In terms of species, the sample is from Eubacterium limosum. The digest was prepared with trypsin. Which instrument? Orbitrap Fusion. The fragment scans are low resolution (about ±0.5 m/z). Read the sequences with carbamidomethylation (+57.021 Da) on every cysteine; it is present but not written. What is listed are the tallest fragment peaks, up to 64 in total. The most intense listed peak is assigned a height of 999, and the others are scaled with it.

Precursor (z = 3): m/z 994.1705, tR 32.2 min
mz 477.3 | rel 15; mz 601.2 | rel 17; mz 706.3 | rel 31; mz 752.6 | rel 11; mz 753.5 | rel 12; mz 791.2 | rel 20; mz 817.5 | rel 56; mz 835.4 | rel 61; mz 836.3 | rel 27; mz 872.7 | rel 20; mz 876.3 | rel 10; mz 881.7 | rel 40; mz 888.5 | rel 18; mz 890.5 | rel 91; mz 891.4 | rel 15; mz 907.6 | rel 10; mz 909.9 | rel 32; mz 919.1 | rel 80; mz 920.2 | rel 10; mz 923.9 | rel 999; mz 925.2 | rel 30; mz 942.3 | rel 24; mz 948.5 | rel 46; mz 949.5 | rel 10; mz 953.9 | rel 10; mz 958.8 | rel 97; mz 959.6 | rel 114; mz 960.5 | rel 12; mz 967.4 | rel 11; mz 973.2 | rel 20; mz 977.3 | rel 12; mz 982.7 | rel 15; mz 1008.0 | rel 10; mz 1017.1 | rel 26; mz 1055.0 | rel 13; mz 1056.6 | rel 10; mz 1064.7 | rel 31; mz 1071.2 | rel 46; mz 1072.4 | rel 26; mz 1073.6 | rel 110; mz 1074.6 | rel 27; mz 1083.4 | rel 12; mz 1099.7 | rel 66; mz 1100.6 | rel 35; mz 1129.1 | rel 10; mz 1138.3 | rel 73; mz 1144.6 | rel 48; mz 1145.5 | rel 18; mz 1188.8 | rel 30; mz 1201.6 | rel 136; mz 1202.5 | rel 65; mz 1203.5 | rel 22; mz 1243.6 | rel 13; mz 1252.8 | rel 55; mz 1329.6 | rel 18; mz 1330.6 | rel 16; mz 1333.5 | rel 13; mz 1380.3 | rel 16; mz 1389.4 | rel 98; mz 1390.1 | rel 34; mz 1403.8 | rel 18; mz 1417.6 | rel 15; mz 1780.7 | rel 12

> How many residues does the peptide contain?
Residue count: 28.

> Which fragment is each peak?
[(706.3, "y(6)"), (835.4, "y(7)"), (836.3, "y(7)+i"), (890.5, "b(17)(2+)"), (909.9, "b(18)-H2O(2+)"), (919.1, "b(18)(2+)"), (948.5, "y(8)"), (949.5, "y(8)+i"), (958.8, "b(19)-H2O(2+) or b(19)-NH3(2+)"), (1017.1, "b(20)(2+)"), (1064.7, "b(21)-H2O(2+)"), (1073.6, "b(21)(2+)"), (1138.3, "b(22)(2+)"), (1144.6, "y(10)"), (1145.5, "y(10)+i"), (1188.8, "b(23)(2+)"), (1201.6, "y(11)"), (1202.5, "y(11)+i"), (1252.8, "b(24)(2+)"), (1389.4, "b(26)(2+)")]

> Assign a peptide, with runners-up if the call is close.
RGNAIGMSSVVTTETFQGPVIETQCIGK
Probability correct: 0.99

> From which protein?
Dihydrodipicolinate reductase (B2M23_10835, A0AAC9QUR9), residues 245 to 272 (shared; other genes: 1).

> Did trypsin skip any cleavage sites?
Cleavage did not occur after R1; the total is 1.

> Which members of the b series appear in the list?
b17, b18, b20, b21, b22, b23, b24 and b26.

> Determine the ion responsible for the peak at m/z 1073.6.
m/z: 1073.6 | Ion: b(21)(2+) | Description: the first 21 residues (RGNAIGMSSVVTTETFQGPVI), charge 2+